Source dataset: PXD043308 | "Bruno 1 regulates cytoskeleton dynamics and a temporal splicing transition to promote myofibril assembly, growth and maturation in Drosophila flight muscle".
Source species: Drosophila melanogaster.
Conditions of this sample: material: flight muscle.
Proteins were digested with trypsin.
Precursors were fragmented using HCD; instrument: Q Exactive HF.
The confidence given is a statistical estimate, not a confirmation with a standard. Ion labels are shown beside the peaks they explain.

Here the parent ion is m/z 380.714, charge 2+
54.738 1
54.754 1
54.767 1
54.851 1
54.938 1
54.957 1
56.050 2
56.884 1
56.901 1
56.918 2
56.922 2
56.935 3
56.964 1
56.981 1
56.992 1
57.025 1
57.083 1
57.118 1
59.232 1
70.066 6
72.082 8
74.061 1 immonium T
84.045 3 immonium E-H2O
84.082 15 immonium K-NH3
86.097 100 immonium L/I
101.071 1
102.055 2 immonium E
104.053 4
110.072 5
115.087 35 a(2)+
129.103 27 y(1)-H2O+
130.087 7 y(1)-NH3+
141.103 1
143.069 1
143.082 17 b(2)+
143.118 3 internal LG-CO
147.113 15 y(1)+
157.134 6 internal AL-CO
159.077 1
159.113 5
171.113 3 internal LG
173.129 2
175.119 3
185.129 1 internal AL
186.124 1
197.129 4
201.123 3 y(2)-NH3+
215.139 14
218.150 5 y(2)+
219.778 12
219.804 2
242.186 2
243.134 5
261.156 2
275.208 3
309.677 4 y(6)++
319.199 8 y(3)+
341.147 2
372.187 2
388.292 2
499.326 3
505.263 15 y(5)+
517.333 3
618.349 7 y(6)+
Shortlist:
- AALGETAK (confidence 0.98)
Backbone bonds with an ion: 5 of 7 | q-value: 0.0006 | Neutral mass: 759.413 Da | Order taken from the database: G4-E5